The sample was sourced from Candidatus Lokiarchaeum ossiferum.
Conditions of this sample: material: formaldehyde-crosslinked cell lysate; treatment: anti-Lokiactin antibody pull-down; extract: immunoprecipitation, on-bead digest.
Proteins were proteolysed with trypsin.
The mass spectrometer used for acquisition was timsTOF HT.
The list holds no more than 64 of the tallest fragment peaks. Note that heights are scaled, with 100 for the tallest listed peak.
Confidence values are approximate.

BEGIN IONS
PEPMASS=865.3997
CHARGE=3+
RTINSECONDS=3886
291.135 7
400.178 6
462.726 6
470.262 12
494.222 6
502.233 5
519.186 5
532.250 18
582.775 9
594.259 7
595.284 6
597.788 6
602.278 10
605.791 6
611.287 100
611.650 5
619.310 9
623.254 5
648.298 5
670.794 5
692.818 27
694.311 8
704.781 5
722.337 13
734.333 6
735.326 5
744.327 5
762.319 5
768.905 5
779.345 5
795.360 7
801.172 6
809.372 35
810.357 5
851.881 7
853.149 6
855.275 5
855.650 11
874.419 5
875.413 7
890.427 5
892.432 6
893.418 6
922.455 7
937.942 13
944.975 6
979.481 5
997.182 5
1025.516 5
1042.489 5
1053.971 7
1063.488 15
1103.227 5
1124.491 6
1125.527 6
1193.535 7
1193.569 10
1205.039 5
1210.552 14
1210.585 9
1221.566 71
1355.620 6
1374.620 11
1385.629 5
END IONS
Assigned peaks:
494.222 → y3
722.337 → y5
809.372 → y6
922.455 → y7
1124.491 → y9
1221.566 → y10
611.287 → y10 2+
692.818 → y11 2+
851.881 → y14 2+
1053.971 → y17 2+
648.298 → b6
779.345 → b7
892.432 → b8
1063.488 → b10
1210.552 → b11
602.278 → y10-H2O 2+
470.262 → b5-H2O
874.419 → b8-H2O
1193.535 → b11-NH3
1355.620 → b12-H2O
Best candidate: SVSLTC[Carbamidomethyl]MINGFYPSDISVEW[Dioxidation]EK (0.85)
PTMs: carbamidomethylation on C6 and dioxidation on W20
Chemical formula: C114H172N26O39S2
Precursor error: +2.2 ppm
Share of listed intensity explained: 56%
Order not fixed by the main ion series: S1-T5, N9-G10, S14-D15, V18-E19, W20-K22